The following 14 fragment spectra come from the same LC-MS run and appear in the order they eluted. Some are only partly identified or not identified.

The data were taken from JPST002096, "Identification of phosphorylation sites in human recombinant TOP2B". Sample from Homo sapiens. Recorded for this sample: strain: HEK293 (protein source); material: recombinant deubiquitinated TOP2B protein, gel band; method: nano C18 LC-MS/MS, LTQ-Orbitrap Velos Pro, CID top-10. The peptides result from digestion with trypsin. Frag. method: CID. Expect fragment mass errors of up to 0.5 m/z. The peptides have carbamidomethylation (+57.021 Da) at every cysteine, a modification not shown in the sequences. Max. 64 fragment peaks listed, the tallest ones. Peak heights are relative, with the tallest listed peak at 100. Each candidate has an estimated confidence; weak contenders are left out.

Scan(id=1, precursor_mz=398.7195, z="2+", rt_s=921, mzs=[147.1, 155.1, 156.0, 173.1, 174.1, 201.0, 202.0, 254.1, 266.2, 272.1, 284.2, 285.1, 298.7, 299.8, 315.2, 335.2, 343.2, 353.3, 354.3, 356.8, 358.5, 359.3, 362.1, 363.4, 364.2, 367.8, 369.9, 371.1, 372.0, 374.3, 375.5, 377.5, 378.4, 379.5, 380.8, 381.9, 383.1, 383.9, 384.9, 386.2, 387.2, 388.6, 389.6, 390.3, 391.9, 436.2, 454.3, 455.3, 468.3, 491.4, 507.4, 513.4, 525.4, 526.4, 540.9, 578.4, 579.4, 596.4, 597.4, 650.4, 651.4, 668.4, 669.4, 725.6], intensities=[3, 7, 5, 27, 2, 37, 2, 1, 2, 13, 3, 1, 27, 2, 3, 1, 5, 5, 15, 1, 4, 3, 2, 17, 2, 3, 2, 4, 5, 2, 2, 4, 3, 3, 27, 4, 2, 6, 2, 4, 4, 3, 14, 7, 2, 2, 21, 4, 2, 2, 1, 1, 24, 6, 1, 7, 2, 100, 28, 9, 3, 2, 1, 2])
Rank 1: AEAAGLHK
Confidence in the match: 0.99
Calculated monoisotopic mass: 795.4239 Da
Explained intensity: 72%
Peak labels:
* 147.1 = y1+
* 173.1 = a2+
* 201.0 = b2+
* 272.1 = b3+
* 284.2 = y2+
* 298.7 = y6++
* 315.2 = a4+
* 343.2 = b4+
* 354.3 = y7-H2O++
* 363.4 = y7++
* 389.6 = precursor-H2O++
* 454.3 = y4+
* 455.3 = y4+ isotope
* 525.4 = y5+
* 526.4 = y5+ isotope
* 578.4 = y6-H2O+
* 596.4 = y6+
* 597.4 = y6+ isotope
* 650.4 = b7+
* 651.4 = b7+ isotope

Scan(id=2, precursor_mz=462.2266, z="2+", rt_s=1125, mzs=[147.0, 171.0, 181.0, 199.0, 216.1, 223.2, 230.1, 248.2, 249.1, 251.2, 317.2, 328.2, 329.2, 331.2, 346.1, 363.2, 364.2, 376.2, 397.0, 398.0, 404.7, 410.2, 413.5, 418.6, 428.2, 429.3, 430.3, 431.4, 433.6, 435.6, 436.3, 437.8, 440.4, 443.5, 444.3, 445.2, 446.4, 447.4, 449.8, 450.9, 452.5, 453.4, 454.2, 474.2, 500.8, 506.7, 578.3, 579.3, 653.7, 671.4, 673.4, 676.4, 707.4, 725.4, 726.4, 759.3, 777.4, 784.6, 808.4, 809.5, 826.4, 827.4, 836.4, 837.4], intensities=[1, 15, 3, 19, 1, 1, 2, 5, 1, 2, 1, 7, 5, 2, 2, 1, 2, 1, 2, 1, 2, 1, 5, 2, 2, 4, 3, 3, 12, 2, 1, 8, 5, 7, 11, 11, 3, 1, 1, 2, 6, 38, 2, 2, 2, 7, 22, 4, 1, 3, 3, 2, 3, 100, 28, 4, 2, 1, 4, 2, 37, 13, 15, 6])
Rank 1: PTFDSQTK
Confidence in the match: 0.99
Calculated monoisotopic mass: 922.4396 Da
Explained intensity: 65%
Peak labels:
* 171.0 = a2+
* 181.0 = b2-H2O+
* 199.0 = b2+
* 248.2 = y2+
* 328.2 = b3-H2O+
* 346.1 = b3+
* 453.4 = precursor-H2O++
* 578.3 = y5+
* 579.3 = y5+ isotope
* 676.4 = b6+
* 707.4 = y6-H2O+
* 725.4 = y6+
* 726.4 = y6+ isotope
* 759.3 = b7-H2O+
* 808.4 = y7-H2O+
* 826.4 = y7+
* 827.4 = y7+ isotope

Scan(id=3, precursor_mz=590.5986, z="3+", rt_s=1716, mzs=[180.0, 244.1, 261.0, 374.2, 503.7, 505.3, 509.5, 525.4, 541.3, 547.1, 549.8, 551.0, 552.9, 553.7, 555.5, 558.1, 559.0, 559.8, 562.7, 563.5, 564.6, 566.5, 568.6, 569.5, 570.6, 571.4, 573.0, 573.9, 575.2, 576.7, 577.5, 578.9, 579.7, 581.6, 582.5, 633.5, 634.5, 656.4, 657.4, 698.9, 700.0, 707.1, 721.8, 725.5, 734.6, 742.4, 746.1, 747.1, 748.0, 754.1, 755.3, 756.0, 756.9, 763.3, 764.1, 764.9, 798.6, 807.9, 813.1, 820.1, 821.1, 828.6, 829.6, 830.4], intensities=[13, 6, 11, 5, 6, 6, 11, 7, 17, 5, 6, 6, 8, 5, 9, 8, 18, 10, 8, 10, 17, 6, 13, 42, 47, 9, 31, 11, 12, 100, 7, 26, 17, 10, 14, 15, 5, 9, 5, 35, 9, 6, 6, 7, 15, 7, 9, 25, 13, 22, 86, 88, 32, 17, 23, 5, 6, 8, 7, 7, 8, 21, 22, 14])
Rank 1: not identified

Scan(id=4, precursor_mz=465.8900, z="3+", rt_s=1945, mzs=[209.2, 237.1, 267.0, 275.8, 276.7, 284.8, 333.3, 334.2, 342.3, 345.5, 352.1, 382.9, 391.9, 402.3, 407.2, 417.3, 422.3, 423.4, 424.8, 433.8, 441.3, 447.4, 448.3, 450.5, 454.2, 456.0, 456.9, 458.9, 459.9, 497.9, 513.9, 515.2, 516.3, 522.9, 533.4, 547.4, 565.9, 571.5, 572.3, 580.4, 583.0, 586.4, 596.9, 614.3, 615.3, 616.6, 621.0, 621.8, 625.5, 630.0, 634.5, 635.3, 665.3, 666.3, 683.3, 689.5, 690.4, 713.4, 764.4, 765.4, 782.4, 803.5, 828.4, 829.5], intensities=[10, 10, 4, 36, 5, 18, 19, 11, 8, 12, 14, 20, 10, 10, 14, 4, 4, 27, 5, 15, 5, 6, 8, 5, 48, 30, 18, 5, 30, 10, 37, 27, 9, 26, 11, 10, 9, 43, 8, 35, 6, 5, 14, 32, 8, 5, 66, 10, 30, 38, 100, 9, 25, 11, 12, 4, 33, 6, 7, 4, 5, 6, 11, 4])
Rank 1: HVDYVVDQVVGK, carrying a calcium ion in place of two protons (+37.947 Da) at an undetermined site
Confidence in the match: 0.90
Peak labels:
* 209.2 = a2+
* 237.1 = b2+
* 342.3 = y6++
* 352.1 = b3+
* 391.9 = y7++
* 402.3 = y4+
* 433.8 = b7++
* 441.3 = y8++
* 459.9 = precursor-H2O+++
* 497.9 = b8++
* 522.9 = y9++
* 547.4 = b9++
* 580.4 = y10++
* 596.9 = b10++
* 614.3 = b5+
* 615.3 = b5+ isotope
* 625.5 = b11++
* 630.0 = y11++
* 683.3 = y6+
* 713.4 = b6+
* 782.4 = y7+

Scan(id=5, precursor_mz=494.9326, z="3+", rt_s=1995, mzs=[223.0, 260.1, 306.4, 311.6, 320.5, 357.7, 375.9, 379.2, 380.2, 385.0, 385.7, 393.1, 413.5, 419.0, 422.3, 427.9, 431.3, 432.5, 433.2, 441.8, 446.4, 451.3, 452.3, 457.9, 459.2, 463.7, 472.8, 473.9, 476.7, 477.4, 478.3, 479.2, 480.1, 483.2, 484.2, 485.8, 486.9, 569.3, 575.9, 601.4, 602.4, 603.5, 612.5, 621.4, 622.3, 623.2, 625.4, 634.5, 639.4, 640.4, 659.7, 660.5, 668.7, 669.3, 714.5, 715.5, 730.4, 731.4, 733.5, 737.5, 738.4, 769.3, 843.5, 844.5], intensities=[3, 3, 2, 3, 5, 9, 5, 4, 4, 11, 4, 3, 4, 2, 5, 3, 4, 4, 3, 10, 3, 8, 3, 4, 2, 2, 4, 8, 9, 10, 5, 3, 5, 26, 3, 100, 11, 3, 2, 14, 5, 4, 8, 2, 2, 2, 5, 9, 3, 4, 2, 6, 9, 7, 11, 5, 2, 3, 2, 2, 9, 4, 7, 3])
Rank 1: not identified

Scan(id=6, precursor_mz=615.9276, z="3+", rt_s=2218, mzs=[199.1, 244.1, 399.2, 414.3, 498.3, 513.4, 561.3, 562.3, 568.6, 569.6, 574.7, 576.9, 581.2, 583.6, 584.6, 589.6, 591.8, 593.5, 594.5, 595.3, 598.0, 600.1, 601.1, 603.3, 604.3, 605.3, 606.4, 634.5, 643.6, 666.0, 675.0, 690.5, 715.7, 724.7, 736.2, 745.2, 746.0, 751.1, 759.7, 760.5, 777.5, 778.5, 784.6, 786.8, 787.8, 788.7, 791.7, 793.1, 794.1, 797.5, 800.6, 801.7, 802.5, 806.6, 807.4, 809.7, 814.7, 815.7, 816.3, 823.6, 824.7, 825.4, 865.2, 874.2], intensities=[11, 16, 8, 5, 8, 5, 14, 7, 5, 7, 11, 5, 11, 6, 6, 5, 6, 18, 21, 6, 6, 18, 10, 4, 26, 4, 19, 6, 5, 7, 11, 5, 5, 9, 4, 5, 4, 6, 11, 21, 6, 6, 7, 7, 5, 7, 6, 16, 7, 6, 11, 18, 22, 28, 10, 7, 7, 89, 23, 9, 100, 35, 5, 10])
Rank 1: VVEAVNSDSDSEFGIPK + an iron(III) ion in place of three protons (+52.911 Da) (site open)
Confidence in the match: 0.90
Peak labels:
* 199.1 = b2+
* 244.1 = y2+
* 399.2 = b4+
* 414.3 = y4+
* 498.3 = b5+
* 561.3 = y5+
* 562.3 = y5+ isotope
* 675.0 = y12++
* 724.7 = y13++
* 745.2 = b14++
* 759.7 = y14++
* 801.7 = b15++
* 815.7 = y15-H2O++ or y15-NH3++
* 824.7 = y15++
* 874.2 = y16++

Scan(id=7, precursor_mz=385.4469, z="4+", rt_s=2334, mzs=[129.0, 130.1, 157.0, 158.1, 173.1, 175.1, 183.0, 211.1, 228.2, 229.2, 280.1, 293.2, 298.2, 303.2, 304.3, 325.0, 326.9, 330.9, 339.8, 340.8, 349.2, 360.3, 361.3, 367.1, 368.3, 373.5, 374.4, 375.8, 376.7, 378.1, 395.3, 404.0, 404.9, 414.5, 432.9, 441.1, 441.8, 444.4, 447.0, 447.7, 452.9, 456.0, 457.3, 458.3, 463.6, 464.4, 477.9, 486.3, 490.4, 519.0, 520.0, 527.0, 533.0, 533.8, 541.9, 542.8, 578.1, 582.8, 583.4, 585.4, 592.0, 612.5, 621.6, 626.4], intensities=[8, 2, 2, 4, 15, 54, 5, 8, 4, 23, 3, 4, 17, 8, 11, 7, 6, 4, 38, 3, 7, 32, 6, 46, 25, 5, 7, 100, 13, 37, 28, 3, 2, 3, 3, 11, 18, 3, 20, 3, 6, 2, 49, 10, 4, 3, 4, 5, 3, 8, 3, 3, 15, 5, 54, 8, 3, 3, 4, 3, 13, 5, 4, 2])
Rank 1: SIPSLVDGFKPGQR, carrying a calcium ion in place of two protons (+37.947 Da) at an undetermined site
Confidence in the match: 0.90
Peak labels:
* 173.1 = a2+
* 175.1 = y1+
* 229.2 = y4++
* 280.1 = b3-H2O+
* 298.2 = b3+
* 303.2 = y2+
* 360.3 = y3+
* 361.3 = y3+ isotope
* 375.8 = b7++
* 395.3 = y7++ or b8-H2O++
* 447.0 = y12+++
* 457.3 = y4+
* 458.3 = y4+ isotope
* 541.9 = b10++
* 585.4 = y5+

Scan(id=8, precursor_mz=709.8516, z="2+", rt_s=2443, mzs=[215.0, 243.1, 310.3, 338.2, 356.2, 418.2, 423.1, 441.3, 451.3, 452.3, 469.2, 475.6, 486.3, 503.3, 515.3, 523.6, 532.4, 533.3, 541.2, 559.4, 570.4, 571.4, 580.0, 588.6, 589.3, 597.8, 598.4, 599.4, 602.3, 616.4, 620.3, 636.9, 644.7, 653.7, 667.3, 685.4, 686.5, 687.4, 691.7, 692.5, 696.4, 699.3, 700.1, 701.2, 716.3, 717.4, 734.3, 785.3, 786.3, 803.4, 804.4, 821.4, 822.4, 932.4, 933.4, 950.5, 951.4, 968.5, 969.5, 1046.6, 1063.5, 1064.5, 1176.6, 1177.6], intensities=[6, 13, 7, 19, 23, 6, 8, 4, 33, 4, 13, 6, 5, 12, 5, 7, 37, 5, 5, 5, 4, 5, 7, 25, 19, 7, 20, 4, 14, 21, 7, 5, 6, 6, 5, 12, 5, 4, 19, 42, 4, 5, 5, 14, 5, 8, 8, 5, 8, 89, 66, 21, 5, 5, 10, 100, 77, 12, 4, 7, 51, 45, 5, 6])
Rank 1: ELILFS[Dehydrated]NSDNER
Confidence in the match: 0.70
Other contenders: ELILFSNS[Dehydrated]DNER (0.15)
Peak labels for the first candidate:
* 243.1 = b2+
* 338.2 = b3-H2O+
* 356.2 = b3+
* 418.2 = y3+
* 441.3 = a4+
* 451.3 = b4-H2O+
* 469.2 = b4+
* 515.3 = y4-H2O+
* 532.4 = y9++
* 533.3 = y4+
* 598.4 = b5-H2O+
* 599.4 = b5-H2O+ isotope
* 602.3 = y5-H2O+
* 616.4 = b5+
* 620.3 = y5+
* 667.3 = b6-H2O+
* 685.4 = b6+
* 686.5 = b6+ isotope
* 701.2 = precursor-H2O++
* 716.3 = y6-H2O+
* 717.4 = y6-NH3+
* 734.3 = y6+
* 785.3 = y7-H2O+
* 786.3 = y7-NH3+
* 803.4 = y7+
* 932.4 = y8-H2O+
* 933.4 = y8-NH3+
* 950.5 = y8+
* 951.4 = y8+ isotope
* 1046.6 = y9-NH3+
* 1063.5 = y9+
* 1176.6 = y10+

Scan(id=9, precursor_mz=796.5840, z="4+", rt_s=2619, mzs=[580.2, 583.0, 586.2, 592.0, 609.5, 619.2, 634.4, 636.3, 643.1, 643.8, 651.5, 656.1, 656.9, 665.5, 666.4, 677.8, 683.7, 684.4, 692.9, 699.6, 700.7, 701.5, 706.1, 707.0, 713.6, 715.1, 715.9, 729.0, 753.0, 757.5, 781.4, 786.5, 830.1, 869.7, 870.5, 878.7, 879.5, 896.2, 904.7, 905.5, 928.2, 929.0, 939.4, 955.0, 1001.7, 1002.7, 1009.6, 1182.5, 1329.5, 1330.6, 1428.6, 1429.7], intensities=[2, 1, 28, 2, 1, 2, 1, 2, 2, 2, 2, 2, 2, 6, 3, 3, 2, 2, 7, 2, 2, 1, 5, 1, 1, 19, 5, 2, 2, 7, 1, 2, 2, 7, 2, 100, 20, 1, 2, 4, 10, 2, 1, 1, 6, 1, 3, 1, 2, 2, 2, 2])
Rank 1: ASPITNDGEDEFVPSDGLDKDEYTFSPGK with an iron(III) ion in place of three protons (+52.911 Da); the site is not settled
Confidence in the match: 0.90
Peak labels:
* 586.2 = y16+++ or y10++
* 636.3 = y6+
* 715.1 = b13++
* 729.0 = y13++
* 830.1 = y15++
* 878.7 = y16++
* 905.5 = y24+++
* 928.2 = y17++
* 1001.7 = y18++
* 1428.6 = b13+
* 1429.7 = b13+ isotope

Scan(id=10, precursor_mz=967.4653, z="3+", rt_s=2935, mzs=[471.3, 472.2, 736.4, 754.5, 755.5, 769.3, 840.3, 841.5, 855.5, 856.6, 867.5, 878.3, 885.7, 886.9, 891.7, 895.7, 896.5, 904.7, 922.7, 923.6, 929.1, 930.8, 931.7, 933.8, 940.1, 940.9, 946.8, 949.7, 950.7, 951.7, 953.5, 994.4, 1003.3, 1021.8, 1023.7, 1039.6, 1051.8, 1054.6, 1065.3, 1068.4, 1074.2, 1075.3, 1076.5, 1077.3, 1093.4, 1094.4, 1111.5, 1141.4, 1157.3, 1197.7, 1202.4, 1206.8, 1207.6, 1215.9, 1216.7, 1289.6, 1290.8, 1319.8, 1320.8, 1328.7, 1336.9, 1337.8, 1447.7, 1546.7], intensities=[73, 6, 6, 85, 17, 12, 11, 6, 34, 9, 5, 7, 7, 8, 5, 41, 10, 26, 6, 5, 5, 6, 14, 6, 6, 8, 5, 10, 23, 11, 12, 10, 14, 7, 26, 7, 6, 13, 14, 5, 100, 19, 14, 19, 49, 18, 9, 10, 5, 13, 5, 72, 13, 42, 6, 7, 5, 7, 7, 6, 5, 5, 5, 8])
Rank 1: VEFDEEFSGAPVEGAGEE[Dehydrated]ALTPSVPINK
Confidence in the match: 0.15
Other contenders: VEFDEEFSGAPVEGAGE[Dehydrated]EALTPSVPINK (0.15); VEFDEEFSGAPVE[Dehydrated]GAGEEALTPSVPINK (0.05)
Peak labels for the first candidate:
* 471.3 = y4+
* 472.2 = y4+ isotope
* 736.4 = y7-H2O+
* 754.5 = y7+
* 755.5 = y7+ isotope
* 855.5 = y8+
* 856.6 = y8+ isotope
* 878.3 = b7-H2O+
* 895.7 = y18++
* 950.7 = y20-H2O++ or y9-H2O+
* 1003.3 = y21++
* 1023.7 = b20++
* 1039.6 = y10+
* 1065.3 = b21-H2O++
* 1074.2 = b21++
* 1093.4 = b10-H2O+
* 1094.4 = b10-H2O+ isotope
* 1111.5 = b10+
* 1141.4 = y23++
* 1157.3 = b23-H2O++
* 1206.8 = b24-H2O++
* 1215.9 = b24++
* 1289.6 = b12-H2O+
* 1290.8 = b12-H2O+ isotope
* 1319.8 = y13-NH3+
* 1546.7 = b15-H2O+

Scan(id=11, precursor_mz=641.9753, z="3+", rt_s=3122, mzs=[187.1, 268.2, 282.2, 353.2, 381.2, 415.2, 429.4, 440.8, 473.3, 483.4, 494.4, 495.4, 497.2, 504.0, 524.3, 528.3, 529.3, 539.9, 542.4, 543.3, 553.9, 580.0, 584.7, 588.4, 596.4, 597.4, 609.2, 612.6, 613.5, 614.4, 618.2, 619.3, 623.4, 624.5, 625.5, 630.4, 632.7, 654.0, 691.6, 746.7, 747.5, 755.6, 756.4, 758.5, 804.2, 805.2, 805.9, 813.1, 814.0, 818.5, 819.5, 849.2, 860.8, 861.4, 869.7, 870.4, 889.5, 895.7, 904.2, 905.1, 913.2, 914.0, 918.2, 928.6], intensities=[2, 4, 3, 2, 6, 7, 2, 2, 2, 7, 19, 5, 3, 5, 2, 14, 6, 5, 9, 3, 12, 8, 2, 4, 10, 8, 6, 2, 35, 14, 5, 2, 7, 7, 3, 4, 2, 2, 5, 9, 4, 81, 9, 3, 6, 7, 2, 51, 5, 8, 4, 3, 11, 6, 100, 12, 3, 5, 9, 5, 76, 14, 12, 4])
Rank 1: VSIDPESNIISIWNNGK with a calcium ion in place of two protons (+37.947 Da); the site is not settled
Confidence in the match: 0.90
Peak labels:
* 282.2 = b3-H2O+
* 494.4 = b5-H2O+
* 495.4 = b5-H2O+ isotope
* 553.9 = b10++
* 580.0 = y10++
* 618.2 = y5+
* 619.3 = y5+ isotope
* 623.4 = y11++
* 755.6 = y13++
* 813.1 = y14++
* 818.5 = y7+
* 819.5 = y7+ isotope
* 869.7 = y15++
* 913.2 = y16++

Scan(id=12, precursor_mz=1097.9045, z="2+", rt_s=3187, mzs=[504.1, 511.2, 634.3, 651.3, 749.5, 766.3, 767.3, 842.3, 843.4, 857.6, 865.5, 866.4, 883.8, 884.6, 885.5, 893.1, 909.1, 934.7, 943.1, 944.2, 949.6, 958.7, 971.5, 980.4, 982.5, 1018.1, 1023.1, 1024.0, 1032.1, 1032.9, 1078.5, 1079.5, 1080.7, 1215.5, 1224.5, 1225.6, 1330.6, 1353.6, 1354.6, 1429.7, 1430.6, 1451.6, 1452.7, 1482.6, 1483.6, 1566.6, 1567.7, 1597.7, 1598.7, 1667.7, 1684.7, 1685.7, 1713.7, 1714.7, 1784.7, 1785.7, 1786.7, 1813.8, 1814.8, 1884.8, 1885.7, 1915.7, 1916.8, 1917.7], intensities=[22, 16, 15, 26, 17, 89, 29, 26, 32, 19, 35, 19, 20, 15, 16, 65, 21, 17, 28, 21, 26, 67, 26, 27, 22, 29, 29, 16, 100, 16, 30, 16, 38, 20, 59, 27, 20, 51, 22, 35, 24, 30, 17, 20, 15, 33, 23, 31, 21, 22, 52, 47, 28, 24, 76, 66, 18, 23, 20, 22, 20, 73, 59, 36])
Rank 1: YFAESDEEEDDVDFAMFN and a sodium ion in place of a proton (+21.982 Da), position not fixed by the fragments
Confidence in the match: 0.90
Peak labels:
* 511.2 = b4+
* 766.3 = y6+
* 767.3 = y6+ isotope
* 842.3 = b7+
* 865.5 = y7+
* 866.4 = y7+ isotope
* 971.5 = b8+
* 980.4 = y8+
* 1078.5 = y9-NH3+
* 1079.5 = y9-NH3+ isotope
* 1215.5 = b10+
* 1224.5 = y10+
* 1225.6 = y10+ isotope
* 1330.6 = b11+
* 1353.6 = y11+
* 1354.6 = y11+ isotope
* 1429.7 = b12+
* 1430.6 = b12+ isotope
* 1482.6 = y12+
* 1483.6 = y12+ isotope
* 1566.6 = b13+
* 1567.7 = b13+ isotope
* 1597.7 = y13+
* 1598.7 = y13+ isotope
* 1667.7 = y14-NH3+
* 1684.7 = y14+
* 1685.7 = y14+ isotope
* 1713.7 = b14+
* 1714.7 = b14+ isotope
* 1784.7 = b15+
* 1785.7 = b15+ isotope
* 1813.8 = y15+
* 1814.8 = y15+ isotope
* 1884.8 = y16+
* 1885.7 = y16+ isotope
* 1915.7 = b16+
* 1916.8 = b16+ isotope

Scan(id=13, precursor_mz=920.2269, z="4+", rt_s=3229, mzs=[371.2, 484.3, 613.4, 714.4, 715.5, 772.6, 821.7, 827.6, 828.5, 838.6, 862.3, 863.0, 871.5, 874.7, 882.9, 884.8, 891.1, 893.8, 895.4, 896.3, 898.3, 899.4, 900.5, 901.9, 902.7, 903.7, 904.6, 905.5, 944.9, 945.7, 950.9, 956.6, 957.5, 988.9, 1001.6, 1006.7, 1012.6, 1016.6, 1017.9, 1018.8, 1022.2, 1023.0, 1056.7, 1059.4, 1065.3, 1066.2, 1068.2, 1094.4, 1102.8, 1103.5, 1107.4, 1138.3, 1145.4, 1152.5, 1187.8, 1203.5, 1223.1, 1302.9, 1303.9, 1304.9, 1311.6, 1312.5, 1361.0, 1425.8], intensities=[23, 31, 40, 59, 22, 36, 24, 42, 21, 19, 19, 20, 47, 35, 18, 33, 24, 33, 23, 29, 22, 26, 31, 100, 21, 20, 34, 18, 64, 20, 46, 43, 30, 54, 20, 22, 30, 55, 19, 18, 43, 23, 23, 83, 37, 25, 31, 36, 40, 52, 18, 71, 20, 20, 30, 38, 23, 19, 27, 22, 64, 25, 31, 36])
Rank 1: GTIQELGQNQYAVSGEIFVVDRN[Deamidated]TVEITELPVR at M+2
Confidence in the match: 0.80
Peak labels:
* 371.2 = y3+
* 484.3 = y4+
* 613.4 = y5+
* 714.4 = y6+
* 715.5 = y6+ isotope
* 821.7 = y14++
* 827.6 = y7+
* 828.5 = y7+ isotope
* 838.6 = b16++
* 895.4 = b17++
* 950.9 = y25+++
* 956.6 = y8+
* 957.5 = y8+ isotope
* 1017.9 = b19++
* 1056.7 = y18-H2O++
* 1094.4 = y19++
* 1203.5 = b22++
* 1223.1 = y22++
* 1311.6 = b24++
* 1361.0 = b25++

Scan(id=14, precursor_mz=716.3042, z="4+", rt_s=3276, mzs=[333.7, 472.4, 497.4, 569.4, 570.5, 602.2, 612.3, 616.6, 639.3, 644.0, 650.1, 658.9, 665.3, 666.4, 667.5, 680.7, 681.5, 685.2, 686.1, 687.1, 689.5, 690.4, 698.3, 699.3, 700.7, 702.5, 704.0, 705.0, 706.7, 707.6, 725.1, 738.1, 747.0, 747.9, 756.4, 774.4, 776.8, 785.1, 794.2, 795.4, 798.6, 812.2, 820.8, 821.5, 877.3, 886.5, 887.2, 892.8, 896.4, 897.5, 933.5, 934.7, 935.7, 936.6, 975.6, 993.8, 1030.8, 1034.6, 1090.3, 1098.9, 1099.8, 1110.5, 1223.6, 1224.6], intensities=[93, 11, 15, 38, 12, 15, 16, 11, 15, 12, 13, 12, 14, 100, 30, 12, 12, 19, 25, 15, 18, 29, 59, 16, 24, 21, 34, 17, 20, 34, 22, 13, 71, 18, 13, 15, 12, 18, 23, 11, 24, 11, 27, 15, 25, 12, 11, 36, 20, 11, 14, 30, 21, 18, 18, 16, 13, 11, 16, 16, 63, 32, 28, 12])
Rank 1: TSFDQDSDVDIFPSDFPTEPPSLPR with an iron(III) ion in place of three protons (+52.911 Da) (unlocalised)
Confidence in the match: 0.90
Peak labels:
* 333.7 = y6++
* 472.4 = y4+
* 497.4 = y9++
* 569.4 = y5+
* 570.5 = y5+ isotope
* 666.4 = y6+
* 667.5 = y6+ isotope
* 686.1 = b12++
* 698.3 = y12++
* 747.0 = y13++
* 896.4 = b8+
* 897.5 = b8+ isotope
* 934.7 = y16++
* 1034.6 = b18++
* 1098.9 = b19++
* 1110.5 = b10+
* 1223.6 = b11+
* 1224.6 = b11+ isotope